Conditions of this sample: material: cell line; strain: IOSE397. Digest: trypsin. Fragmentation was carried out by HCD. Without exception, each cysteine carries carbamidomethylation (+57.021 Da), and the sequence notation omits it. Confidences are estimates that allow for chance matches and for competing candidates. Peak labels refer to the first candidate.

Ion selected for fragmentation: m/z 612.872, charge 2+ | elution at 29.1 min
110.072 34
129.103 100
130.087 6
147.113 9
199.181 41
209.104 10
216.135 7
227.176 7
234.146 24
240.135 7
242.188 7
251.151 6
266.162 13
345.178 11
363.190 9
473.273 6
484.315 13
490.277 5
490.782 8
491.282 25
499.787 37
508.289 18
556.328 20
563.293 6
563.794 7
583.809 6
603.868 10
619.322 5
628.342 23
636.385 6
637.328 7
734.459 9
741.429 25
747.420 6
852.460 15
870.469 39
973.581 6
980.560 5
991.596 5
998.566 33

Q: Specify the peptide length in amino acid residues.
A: Residues: 10.

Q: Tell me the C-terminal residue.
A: Lysine, i.e. K.

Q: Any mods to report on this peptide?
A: No, none to report.

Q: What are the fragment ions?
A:
| m/z | ion |
|---|---|
| 110.072 | immonium H |
| 129.103 | y1-H2O |
| 130.087 | y1-NH3 |
| 147.113 | y1 |
| 199.181 | a2 |
| 216.135 | y2-H2O |
| 227.176 | b2 |
| 234.146 | y2 |
| 242.188 | int LK |
| 251.151 | int LH |
| 266.162 | int HK |
| 345.178 | y3-H2O |
| 363.190 | y3 |
| 473.273 | y4-H2O |
| 484.315 | b4 |
| 490.782 | y8-H2O^2+ |
| 491.282 | y4 |
| 499.787 | y8^2+ |
| 508.289 | int KELH |
| 556.328 | y9^2+ |
| 603.868 | precursor-H2O^2+ |
| 628.342 | y5 |
| 734.459 | b6 |
| 741.429 | y6 |
| 852.460 | y7-H2O |
| 870.469 | y7 |
| 973.581 | b8-H2O |
| 980.560 | y8-H2O |
| 991.596 | b8 |
| 998.566 | y8 |

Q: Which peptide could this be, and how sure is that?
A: LLKELHKESK [99%]

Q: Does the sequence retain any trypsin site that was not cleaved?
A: 2, located after K3 and K7.

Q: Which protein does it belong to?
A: DNA-dependent protein kinase catalytic subunit (PRKDC, P78527), residues 3258 to 3267.

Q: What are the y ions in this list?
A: y1, y2, y3, y4, y5, y6, y7, y8 and y9.

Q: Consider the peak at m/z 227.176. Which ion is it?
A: The identity of the m/z 227.176 peak is b2: the first 2 residues (LL), charge 1+.